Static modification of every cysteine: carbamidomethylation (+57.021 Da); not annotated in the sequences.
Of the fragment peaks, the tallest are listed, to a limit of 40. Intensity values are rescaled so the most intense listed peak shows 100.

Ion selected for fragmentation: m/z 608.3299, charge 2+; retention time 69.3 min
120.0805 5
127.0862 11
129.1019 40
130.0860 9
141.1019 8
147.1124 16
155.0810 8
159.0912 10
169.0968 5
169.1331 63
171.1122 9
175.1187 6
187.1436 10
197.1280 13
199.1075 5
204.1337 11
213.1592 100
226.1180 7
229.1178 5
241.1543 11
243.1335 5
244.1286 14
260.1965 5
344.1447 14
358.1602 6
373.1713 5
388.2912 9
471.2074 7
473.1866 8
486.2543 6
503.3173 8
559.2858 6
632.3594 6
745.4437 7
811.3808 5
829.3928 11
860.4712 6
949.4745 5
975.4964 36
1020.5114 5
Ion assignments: 147.1124: y1 +K | 260.1965: y2 +L | 388.2912: y3 +K | 503.3173: y4 +D | 632.3594: y5 +E | 745.4437: y6 +L | 860.4712: y7 +D | 975.4964: y8 +D | 241.1543: b2 +[Delta:H(2)C(2)]-TI | 471.2074: b4 +DD | 129.1019: y1-H2O | 130.0860: y1-NH3 | 213.1592: a2 | 229.1178: int. ID | 243.1335: int. LE | 244.1286: int. DK | 344.1447: int. IDD | 358.1602: int. DLE | 373.1713: int. EDK | 473.1866: int. DDLE | 486.2543: int. LEDK
Candidates: {"[Delta:H(2)C(2)]-TIDDLEDKLK": 0.80, "something else": 0.20}

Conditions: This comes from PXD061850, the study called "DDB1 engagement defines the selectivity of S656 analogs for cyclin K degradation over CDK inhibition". Sample source (organism): Homo sapiens. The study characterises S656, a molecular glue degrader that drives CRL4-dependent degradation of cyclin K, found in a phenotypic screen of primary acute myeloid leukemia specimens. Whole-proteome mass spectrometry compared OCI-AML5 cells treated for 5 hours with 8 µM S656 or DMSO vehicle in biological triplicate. Digestion protease: trypsin. Which instrument and fragmentation? Q Exactive HF and HCD.